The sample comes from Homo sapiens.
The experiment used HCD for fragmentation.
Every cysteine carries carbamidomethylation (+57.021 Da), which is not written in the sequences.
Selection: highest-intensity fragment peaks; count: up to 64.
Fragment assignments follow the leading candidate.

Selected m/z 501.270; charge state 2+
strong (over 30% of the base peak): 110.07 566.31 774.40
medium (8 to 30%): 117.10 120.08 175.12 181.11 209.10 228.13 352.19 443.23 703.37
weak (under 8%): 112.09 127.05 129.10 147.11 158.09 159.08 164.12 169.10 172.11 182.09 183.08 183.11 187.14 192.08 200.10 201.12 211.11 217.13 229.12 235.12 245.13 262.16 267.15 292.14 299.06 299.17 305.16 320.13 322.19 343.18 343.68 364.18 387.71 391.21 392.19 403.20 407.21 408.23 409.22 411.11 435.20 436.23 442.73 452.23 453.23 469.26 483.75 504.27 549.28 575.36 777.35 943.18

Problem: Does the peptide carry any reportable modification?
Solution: No modifications to list.

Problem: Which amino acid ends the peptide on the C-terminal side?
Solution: Arginine (R)

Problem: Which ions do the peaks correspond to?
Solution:
- 110.07: immonium H
- 112.09: immonium R-NH3
- 120.08: immonium F
- 158.09: y1-NH3
- 172.11: int(QA-CO)
- 175.12: y1
- 181.11: int(AH-CO)
- 200.10: int(QA)
- 209.10: int(AH)
- 211.11: b2-NH3
- 217.13: int(PF-CO)
- 228.13: b2
- 235.12: int(HP)
- 245.13: int(PF)
- 267.15: b5 2+
- 299.17: b3
- 305.16: y2-NH3
- 322.19: y2
- 352.19: y5 2+
- 387.71: y6 2+
- 392.19: int(PFF)
- 408.23: a4
- 436.23: b4
- 443.23: y7-NH3 2+
- 452.23: y3-NH3
- 453.23: int(AHPF)
- 469.26: y3
- 549.28: y4-NH3
- 566.31: y4
- 703.37: y5
- 774.40: y6

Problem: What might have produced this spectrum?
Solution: VQAHPFFR - confident, 99%

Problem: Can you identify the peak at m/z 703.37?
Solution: m/z: 703.37 | Ion: y5 | Description: the last 5 residues (HPFFR), charge 1+

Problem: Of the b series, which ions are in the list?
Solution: b2, b3, b4 and b5.

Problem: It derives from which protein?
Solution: Ribosomal protein S6 kinase beta-1 (RPS6KB1, P23443), residues 346 to 353.

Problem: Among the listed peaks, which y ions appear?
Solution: y1, y2, y3, y4, y5 and y6.